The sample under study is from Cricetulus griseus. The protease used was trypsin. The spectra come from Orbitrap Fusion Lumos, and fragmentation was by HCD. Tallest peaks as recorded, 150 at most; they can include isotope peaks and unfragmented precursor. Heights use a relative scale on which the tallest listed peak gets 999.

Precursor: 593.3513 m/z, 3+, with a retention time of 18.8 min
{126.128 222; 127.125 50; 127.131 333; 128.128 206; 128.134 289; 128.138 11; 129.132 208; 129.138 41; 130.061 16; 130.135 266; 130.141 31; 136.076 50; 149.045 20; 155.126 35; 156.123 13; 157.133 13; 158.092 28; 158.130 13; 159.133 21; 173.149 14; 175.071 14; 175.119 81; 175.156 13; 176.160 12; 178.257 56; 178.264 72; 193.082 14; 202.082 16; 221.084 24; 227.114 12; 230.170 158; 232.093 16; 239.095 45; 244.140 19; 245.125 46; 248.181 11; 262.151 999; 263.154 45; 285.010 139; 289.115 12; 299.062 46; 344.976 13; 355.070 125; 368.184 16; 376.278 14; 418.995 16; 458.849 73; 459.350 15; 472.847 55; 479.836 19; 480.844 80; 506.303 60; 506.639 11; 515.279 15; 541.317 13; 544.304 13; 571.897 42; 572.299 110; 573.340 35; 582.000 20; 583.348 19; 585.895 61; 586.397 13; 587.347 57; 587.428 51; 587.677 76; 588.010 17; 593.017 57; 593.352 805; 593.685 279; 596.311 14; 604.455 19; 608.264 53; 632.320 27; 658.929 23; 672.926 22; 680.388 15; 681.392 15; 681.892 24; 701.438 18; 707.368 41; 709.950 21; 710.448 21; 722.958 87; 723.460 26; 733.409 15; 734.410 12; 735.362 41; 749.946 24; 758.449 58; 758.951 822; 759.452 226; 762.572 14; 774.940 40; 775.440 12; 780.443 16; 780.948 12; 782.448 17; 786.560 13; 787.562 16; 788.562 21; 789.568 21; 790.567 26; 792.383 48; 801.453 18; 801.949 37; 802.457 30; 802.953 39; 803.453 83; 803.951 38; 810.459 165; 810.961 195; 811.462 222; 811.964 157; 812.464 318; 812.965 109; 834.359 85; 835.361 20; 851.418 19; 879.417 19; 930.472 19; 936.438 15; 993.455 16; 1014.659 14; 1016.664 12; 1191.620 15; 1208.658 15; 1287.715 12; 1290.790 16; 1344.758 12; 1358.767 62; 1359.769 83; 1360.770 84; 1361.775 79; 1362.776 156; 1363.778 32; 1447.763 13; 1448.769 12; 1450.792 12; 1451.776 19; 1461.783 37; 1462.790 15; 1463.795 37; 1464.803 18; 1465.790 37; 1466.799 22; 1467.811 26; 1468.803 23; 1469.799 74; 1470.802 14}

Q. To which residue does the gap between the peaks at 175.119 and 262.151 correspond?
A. The residue matching the gap of 87.032 is serine (S), residue mass 87.032.

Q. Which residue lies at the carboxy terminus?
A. Arginine, i.e. R.

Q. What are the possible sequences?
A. [TMT6plex]-K[TMT6plex]K[TMT6plex]PESSGDSR [99%]

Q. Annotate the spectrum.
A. {"262.151": "y2", "758.951": "b8^2", "593.352": "prec^3", "127.131": "tag reporter", "128.134": "tag reporter", "593.685": "prec^3 isotope", "130.135": "tag reporter", "759.452": "b8^2 isotope", "126.128": "tag reporter", "129.132": "tag reporter", "128.128": "tag reporter", "230.170": "cleaved tag", "834.359": "y8", "175.119": "y1", "587.677": "prec-NH3^3", "585.895": "b4^2", "587.347": "prec-H2O^3", "472.847": "b2^2", "608.264": "y6", "587.428": "b1", "127.125": "tag reporter", "245.125": "y2-NH3", "263.154": "y2 isotope", "129.138": "tag reporter", "130.141": "tag reporter", "158.092": "y1-NH3", "749.946": "b8-H2O^2", "672.926": "b6^2", "835.361": "y8 isotope", "244.140": "y2-H2O", "701.438": "b7^2", "588.010": "prec-NH3^3 isotope", "232.093": "int(SSG)", "1191.620": "y9", "596.311": "y9^2", "586.397": "b4^2 isotope", "128.138": "tag reporter"}

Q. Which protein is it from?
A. Eukaryotic translation initiation factor 3 subunit C (LOC100754077, A0A9J7FLA0), residues 199 to 208; it is shared, with other genes numbering 1.

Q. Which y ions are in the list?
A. y1, y2, y6, y8 and y9.

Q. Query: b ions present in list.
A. b1, b2, b4, b6, b7 and b8.

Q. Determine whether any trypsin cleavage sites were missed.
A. Cleavage did not occur after K1; the total is 1.